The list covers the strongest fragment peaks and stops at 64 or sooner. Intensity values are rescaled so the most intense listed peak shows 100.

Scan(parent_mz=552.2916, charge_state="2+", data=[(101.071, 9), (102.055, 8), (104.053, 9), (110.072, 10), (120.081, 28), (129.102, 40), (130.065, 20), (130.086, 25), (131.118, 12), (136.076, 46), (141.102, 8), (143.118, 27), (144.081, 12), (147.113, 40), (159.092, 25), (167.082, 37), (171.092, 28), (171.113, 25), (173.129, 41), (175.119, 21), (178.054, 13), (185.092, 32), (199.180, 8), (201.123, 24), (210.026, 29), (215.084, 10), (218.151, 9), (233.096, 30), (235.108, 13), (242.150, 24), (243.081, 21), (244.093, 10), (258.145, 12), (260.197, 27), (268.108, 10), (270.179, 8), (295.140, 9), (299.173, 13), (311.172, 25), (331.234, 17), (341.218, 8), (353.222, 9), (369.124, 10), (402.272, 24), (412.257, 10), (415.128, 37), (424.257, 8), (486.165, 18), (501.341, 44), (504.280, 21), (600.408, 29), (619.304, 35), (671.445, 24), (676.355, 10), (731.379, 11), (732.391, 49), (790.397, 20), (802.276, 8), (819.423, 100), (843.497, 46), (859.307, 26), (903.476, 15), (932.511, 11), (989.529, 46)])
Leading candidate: EMGDAVVAALK (99%)
PTMs: none; Explained intensity: 34%; Backbone bonds with an ion: 8 of 10; Observed mass: 1102.569 Da; Order taken from the database: E1-M2, G3-D4
Labelled peaks: 147.113 y(1); 260.197 y(2); 331.234 y(3); 402.272 y(4); 501.341 y(5); 600.408 y(6); 671.445 y(7); 843.497 y(9); 129.102 y(1)-H2O; 130.086 y(1)-NH3; 243.081 b(2)-H2O; 415.128 b(4)-H2O; 486.165 b(5)-H2O; 102.055 a(1); 233.096 a(2); 242.150 internal VAA; 244.093 internal GDA; 270.179 internal AVV; 341.218 internal AVVA; 104.053 imm M

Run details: Proteins were digested with trypsin. The peak lists were processed by MaxQuant, which moves fragments of known charge to their 1+ m/z.